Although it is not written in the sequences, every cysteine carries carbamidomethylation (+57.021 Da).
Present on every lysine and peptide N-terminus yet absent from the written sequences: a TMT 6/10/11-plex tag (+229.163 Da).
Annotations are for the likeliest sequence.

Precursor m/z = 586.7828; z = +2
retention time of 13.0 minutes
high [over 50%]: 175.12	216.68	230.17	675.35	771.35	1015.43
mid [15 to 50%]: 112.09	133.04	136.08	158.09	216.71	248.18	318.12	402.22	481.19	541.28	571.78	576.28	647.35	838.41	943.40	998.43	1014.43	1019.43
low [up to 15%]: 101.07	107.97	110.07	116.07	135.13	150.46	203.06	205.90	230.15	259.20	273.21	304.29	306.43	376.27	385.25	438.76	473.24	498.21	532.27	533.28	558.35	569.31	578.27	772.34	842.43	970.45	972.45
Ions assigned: y1 (175.12) | y3 (498.21) | y6 (771.35) | b2 (402.22) | b4 (576.28) | b5 (675.35) | b6 (838.41) | b7 (998.43) | y1-17 (158.09) | y2-17 (318.12) | y3-17 (481.19) | a1 (259.20) | a5 (647.35) | a7 (970.45) | precursor-17^2 (578.27) | Imm-R-17 (112.09) | Imm-C(cam) (133.04) | Imm-Y (136.08) | tag ion (230.17)
Possible sequences:
1. GDSSVYCR (prob. 95%)
Chemical formula: C45[13C]4H78N13[15N]O17S
Error: +1.4 ppm
Share of listed intensity explained: 55%
Cleavages seen: 5 of 7
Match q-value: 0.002
Precursor neutral mass: 1171.551 Da

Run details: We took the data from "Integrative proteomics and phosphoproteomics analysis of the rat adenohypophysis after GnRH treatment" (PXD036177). Derived from Rattus norvegicus. Conditions of this sample: material: adenohypophysis; multiplexed conditions: negative control and GnRH (gonadorelin) treated. The enzyme used for digestion was trypsin. Fragmentation by HCD; spectra measured on Q Exactive HF.